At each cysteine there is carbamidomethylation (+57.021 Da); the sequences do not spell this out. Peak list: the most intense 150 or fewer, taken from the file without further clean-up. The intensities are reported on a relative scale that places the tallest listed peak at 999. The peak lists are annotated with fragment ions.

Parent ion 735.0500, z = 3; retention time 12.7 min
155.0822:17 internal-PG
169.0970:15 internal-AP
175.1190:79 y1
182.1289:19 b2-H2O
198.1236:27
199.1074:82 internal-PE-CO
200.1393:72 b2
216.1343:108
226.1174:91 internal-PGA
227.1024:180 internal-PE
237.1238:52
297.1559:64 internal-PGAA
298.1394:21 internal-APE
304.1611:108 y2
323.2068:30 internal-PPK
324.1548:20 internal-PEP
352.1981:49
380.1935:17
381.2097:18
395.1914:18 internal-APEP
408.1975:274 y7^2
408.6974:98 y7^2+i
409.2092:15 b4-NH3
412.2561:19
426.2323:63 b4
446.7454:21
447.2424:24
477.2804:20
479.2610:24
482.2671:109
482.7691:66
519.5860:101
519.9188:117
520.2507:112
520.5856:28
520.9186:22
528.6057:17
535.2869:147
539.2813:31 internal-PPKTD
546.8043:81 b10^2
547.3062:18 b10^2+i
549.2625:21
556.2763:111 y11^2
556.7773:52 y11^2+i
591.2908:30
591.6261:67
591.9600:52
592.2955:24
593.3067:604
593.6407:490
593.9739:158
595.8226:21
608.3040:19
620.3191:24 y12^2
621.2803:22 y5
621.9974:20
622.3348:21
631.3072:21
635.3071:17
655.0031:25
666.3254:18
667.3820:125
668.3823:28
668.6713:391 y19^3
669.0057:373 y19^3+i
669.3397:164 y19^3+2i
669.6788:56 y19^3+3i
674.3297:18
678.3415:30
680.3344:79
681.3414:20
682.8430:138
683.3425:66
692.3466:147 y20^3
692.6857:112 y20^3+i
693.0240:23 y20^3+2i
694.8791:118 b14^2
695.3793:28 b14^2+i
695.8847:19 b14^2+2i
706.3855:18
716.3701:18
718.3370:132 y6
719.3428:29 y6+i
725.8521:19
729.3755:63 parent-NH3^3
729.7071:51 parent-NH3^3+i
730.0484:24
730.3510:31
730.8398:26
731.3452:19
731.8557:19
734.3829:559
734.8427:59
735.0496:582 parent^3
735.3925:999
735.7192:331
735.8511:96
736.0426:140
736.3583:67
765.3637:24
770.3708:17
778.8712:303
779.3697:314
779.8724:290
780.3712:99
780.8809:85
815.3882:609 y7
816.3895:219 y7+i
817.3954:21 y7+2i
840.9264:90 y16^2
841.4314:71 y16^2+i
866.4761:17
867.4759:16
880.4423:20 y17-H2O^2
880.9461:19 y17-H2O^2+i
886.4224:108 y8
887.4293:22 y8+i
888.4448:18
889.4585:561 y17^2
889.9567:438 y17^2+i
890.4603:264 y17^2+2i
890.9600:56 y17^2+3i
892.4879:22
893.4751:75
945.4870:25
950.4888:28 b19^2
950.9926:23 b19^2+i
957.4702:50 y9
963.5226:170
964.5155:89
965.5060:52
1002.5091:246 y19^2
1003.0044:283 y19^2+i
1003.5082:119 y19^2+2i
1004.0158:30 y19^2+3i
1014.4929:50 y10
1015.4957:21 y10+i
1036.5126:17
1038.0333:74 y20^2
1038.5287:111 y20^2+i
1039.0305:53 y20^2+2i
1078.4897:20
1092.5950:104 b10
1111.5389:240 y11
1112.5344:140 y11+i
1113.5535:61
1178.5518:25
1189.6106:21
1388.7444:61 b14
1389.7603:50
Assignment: KAPEPPKTDKPGAAPPSTEER
Certainty: 99%
Mods: none | Calculated monoisotopic mass: 2202.1281 Da | Precursor error: +0.0 ppm | Matched intensity: 52% | Cleavages seen: 14 of 20 | Source protein: Mediator of RNA polymerase II transcription subunit 12 (MED12, Q93074) | Location: 1762-1782 | Protein's organism: Homo sapiens | Measured neutral mass: 2202.128 Da | Residues whose order the peaks leave open: P3-E4, P6-D9, S17-E19

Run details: This one is from Homo sapiens. Sample details: run type: fraction series; strain: MHCC97H; material: cells; health: hepatocellular carcinoma; method: Q Exactive, data-dependent LC-MS/MS; fraction: fraction 19. Note that fragmentation was by HCD.